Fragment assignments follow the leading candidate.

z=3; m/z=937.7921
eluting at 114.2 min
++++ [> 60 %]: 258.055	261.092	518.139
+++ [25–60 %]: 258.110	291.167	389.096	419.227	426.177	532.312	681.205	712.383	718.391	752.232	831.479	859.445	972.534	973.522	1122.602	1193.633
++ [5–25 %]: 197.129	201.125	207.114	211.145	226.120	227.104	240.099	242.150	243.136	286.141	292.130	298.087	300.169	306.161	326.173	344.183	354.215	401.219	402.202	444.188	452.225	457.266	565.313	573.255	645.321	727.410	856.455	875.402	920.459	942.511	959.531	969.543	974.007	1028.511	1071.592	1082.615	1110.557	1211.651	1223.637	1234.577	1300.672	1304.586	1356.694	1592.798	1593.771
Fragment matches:
  240.099 b2-H2O
  258.110 b2
  426.177 b3-H2O
  444.188 b3
  452.225 y3
  565.313 y4
  573.255 b4-H2O
  712.383 y5
  859.445 y6
  972.534 y7
  1028.511 y16-H2O 2+
  1071.592 y8
  1300.672 y10
  1592.798 y12
Assignment: EQWFFQPAK[+57.0215]YENDVLFFIYNR, probability 0.65

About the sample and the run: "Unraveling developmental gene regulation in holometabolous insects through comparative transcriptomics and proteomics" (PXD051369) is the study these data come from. The sample analysed here came from Bombyx mori. Experimental condition: material: whole animal; time: pupa, day 3 post-pupation; stage: pupa. The peptides result from digestion with trypsin. Mass spectrometer: Orbitrap Exploris 480. Fragmentation method: HCD.